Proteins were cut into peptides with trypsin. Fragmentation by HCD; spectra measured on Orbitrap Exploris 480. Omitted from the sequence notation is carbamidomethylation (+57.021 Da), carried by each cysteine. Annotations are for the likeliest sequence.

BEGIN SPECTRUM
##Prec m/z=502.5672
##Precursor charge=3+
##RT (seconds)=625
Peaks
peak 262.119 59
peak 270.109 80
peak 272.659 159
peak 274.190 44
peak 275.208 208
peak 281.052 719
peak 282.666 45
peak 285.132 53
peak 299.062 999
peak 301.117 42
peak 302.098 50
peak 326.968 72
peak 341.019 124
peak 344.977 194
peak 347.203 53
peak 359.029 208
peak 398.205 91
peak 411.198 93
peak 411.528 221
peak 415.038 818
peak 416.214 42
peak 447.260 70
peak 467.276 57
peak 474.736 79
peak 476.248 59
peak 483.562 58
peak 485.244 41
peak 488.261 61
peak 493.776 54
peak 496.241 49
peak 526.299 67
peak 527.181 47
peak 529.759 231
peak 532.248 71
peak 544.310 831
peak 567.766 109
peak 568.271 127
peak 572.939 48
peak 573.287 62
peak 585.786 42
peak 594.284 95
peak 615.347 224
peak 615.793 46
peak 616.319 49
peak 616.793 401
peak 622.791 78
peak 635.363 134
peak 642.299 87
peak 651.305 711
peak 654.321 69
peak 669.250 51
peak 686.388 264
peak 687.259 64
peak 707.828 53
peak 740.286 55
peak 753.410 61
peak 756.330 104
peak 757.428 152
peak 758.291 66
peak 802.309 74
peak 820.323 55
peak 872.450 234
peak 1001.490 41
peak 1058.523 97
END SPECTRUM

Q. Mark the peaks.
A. 544.31 = y5, 651.31 = y14++, 686.39 = y7, 872.45 = y9, 529.76 = y11++, 615.35 = y6, 275.21 = y2, 272.66 = y5++, 757.43 = y8, 1058.52 = y11, 594.28 = y12++, 398.21 = int(PGDK), 642.30 = y14-H2O++, 270.11 = int(PGD), 622.79 = y13++, 802.31 = b9-H2O, 447.26 = y4, 526.30 = y5-H2O, 262.12 = b3, 483.56 = y15+++, 820.32 = b9, 302.10 = int(GED), 301.12 = int(GGEG), 1001.49 = y10

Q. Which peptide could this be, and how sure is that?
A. GFGGEGEDAAAPGDKK
Estimated probability: 0.99
Other contenders: none found